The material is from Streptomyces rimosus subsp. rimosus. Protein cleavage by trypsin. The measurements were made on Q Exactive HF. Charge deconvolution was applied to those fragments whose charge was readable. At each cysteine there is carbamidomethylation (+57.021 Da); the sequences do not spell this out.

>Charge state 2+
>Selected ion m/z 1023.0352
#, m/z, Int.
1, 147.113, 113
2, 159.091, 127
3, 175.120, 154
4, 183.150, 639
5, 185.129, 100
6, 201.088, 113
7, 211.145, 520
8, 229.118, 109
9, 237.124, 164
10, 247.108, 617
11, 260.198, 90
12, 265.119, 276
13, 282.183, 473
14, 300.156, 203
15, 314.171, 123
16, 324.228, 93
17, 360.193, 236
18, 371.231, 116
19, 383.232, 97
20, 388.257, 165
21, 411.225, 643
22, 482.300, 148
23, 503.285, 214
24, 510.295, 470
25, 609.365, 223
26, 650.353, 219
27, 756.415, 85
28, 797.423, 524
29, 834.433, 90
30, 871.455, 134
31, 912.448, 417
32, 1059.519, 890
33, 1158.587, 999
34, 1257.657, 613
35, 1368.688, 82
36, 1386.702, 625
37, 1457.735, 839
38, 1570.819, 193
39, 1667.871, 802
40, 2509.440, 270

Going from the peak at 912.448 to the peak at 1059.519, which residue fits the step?
Delta = 147.071; match: phenylalanine (F) (residue mass 147.068).

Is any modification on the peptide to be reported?
None.

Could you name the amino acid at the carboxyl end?
Lysine, i.e. K.

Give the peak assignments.
y1	147.11
y2	260.20
y3	388.26
y4	503.29
y5	650.35
y6	797.42
y7	912.45
y8	1059.52
y9	1158.59
y10	1257.66
y11	1386.70
y12	1457.74
y13	1570.82
y14	1667.87
y14²⁺	834.43
b2	265.12
y3-NH3	371.23
y11-H2O	1368.69
b2-H2O	247.11
b3-H2O	360.19
a2	237.12
LP-CO internal	183.15
LA internal	185.13
AE internal	201.09
LP internal	211.15
EV internal	229.12
PLA internal	282.18
AEV internal	300.16
LAE internal	314.17
LPL internal	324.23
PLAE internal	411.23
PLAEV internal	510.30
PLAEVV internal	609.37

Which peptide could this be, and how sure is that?
- YTLPLAEVVFDFFDQLK: 0.99

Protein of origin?
Elongation factor 4 (lepA, A0ABY3Z7Y4), residues 461 to 477.

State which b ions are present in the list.
b2.

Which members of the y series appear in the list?
y1, y2, y3, y4, y5, y6, y7, y8, y9, y10, y11, y12, y13 and y14.